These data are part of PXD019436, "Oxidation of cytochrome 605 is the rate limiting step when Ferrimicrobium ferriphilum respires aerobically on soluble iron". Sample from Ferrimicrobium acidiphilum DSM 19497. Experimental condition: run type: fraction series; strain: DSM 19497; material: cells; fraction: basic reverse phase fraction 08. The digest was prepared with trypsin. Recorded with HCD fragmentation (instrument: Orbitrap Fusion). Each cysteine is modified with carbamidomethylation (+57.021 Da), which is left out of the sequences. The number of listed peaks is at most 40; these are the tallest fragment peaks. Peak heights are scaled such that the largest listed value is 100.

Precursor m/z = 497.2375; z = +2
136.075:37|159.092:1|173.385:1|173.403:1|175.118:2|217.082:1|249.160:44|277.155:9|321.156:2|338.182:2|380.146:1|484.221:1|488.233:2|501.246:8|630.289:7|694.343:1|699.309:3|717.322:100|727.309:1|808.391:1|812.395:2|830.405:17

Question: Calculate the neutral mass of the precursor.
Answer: From (m/z − 1.00728) × 2 we get 992.460 Da.

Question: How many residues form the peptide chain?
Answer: 7 residues.

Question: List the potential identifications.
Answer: YLSEYYR (confidence 0.99)

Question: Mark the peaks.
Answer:
136.08	Y immonium
175.12	y1
217.08	int. SE
249.16	a2
277.16	b2
321.16	y2-NH3
338.18	y2
380.15	int. SEY
484.22	y3-NH3
488.23	precursor-H2O 2+
501.25	y3
630.29	y4
699.31	y5-H2O
717.32	y5
812.40	y6-H2O
830.41	y6

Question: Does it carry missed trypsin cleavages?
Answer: Zero.

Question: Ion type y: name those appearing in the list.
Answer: y1, y2, y3, y4, y5 and y6.

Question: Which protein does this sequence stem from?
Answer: Cysteine synthase (cysK, A0A0D8FVF2), residues 294 to 300.